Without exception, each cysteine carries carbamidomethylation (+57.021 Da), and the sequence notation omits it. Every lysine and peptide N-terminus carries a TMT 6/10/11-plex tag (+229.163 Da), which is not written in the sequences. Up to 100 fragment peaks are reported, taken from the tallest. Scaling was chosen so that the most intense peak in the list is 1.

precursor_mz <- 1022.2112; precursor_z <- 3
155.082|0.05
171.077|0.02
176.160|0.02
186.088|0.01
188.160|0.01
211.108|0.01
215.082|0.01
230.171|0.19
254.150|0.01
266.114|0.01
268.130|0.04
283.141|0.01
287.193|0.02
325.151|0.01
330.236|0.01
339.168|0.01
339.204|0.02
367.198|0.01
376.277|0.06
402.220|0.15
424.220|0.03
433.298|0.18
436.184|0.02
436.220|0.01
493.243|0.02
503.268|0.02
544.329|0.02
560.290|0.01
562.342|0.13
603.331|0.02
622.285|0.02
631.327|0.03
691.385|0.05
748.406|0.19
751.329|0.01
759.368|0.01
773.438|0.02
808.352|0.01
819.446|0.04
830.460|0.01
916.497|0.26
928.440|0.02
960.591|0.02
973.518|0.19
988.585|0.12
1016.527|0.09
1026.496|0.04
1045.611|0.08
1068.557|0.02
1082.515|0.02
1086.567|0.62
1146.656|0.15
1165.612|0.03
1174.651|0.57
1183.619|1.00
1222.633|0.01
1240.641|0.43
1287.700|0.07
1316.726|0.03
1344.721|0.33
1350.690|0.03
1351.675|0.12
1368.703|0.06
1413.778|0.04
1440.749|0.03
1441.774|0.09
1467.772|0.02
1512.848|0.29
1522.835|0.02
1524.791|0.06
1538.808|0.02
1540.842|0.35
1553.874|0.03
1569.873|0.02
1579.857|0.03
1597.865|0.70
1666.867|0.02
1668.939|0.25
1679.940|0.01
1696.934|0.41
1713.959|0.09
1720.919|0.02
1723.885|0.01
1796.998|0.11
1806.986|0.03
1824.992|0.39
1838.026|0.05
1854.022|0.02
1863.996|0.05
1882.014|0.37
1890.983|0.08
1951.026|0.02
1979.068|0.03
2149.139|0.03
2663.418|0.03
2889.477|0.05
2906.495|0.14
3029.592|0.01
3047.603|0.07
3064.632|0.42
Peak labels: internal-GP 155.08, internal-P[Oxidation]G 171.08, internal-QG 186.09, internal-PP[Oxidation] 211.11, cleaved tag 230.17, internal-GPV 254.15, internal-P[Oxidation]GP 268.13, internal-QGP 283.14, b1+ 287.19, internal-GPP[Oxidation]G 325.15, internal-P[Oxidation]GPA 339.17, internal-P[Oxidation]GPV 367.20, y1+ 376.28, b2+ 402.22, internal-P[Oxidation]GPVG 424.22, y2+ 433.30, internal-PP[Oxidation]GPA 436.22, internal-PP[Oxidation]GPAG 493.24, b3+ 503.27, y3-H2O+ 544.33, b4+ 560.29, y3+ 562.34, a5+ 603.33, b5+ 631.33, y4+ 691.39, y5+ 748.41, y6+ 819.45, y7+ 916.50, a6+ 960.59, y8+ 973.52, b6+ 988.59, b7+ 1045.61, y9-H2O+ 1068.56, y9+ 1086.57, a8+ 1146.66, y10-H2O+ 1165.61, b8+ 1174.65, y10+ 1183.62, y11-H2O+ 1222.63, y11+ 1240.64, b9+ 1287.70, a10+ 1316.73, b10+ 1344.72, y12-H2O+ 1350.69, y12-NH3+ 1351.68, y12+ 1368.70, a11+ 1413.78, b11+ 1441.77, y13+ 1467.77, a12+ 1512.85, b12-H2O+ 1522.84, y14+ 1524.79, b12+ 1540.84, a13+ 1569.87, b13-H2O+ 1579.86, b13+ 1597.87, a14+ 1668.94, b14+ 1696.93, y16+ 1720.92, a15+ 1797.00, b15-H2O+ 1806.99, b15+ 1824.99, a16+ 1854.02, b16-H2O+ 1864.00, b16+ 1882.01, y18+ 1890.98, b17+ 1979.07, b19+ 2149.14, y24+ 2663.42, precursor+ 3064.63
Matches:
#1 GDTGAKGEP[Oxidation]GPVGVQGPP[Oxidation]GPAGEEGK 90%
Elemental formula: C123[13C]12H217N32[15N]3O45
Mass error: +1.2 ppm
Share of listed intensity explained: 91%
Bond coverage: 25 of 25
Species: Homo sapiens
Order not fixed by the main ion series: none

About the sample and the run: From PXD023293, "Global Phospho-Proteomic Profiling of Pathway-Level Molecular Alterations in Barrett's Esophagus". Sample organism: Homo sapiens. The sample: material: esophageal biopsy; multiplexed: Barrett's esophagus, paired adjacent normal and non-Barrett's control biopsies. The protease here was trypsin. Mass spectrometer: Q Exactive HF-X. Fragment peaks have been charge-reduced to 1+ wherever their charge could be determined.